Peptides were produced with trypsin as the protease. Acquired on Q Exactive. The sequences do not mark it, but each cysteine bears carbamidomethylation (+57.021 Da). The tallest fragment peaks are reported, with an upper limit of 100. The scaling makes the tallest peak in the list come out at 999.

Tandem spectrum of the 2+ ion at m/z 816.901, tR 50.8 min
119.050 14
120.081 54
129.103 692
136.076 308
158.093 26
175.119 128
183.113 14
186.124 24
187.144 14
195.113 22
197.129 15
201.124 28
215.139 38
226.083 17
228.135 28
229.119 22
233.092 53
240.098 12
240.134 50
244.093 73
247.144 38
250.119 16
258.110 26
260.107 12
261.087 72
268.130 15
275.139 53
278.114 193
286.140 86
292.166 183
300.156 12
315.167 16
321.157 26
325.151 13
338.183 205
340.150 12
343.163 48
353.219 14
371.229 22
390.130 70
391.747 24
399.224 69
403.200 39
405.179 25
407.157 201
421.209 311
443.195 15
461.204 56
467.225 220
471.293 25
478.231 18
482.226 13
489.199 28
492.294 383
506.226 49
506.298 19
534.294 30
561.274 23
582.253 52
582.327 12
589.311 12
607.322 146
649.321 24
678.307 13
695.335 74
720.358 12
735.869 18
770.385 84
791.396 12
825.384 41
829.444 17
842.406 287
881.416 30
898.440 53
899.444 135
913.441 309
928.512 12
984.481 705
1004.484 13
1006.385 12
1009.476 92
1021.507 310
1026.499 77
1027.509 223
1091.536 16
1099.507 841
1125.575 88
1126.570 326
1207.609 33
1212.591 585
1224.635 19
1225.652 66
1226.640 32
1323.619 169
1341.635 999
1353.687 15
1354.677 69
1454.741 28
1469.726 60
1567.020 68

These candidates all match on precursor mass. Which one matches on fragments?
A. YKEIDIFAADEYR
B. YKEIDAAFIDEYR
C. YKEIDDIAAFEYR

Best fit: B

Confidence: 0.99
Identified fragments: 175.119 is y1 +R; 338.183 is y2 +Y; 467.225 is y3 +E; 582.253 is y4 +D; 695.335 is y5 +I; 842.406 is y6 +F; 913.441 is y7 +A; 984.481 is y8 +A; 1099.507 is y9 +D; 1212.591 is y10 +I; 1341.635 is y11 +E; 1469.726 is y12 +K; 292.166 is b2 +YK; 421.209 is b3 +E; 534.294 is b4 +I; 649.321 is b5 +D; 720.358 is b6 +A; 791.396 is b7 +A; 158.093 is y1-NH3; 321.157 is y2-NH3; 678.307 is y5-NH3; 825.384 is y6-NH3; 1323.619 is y11-H2O; 275.139 is b2-NH3; 403.200 is b3-H2O; 506.298 is a4; 201.124 is ID-CO internal; 229.119 is ID internal; 258.110 is DAA internal; 300.156 is IDA internal; 353.219 is KEI-H2O internal; 371.229 is KEI internal; 405.179 is DAAF internal; 120.081 is immonium F; 136.076 is immonium Y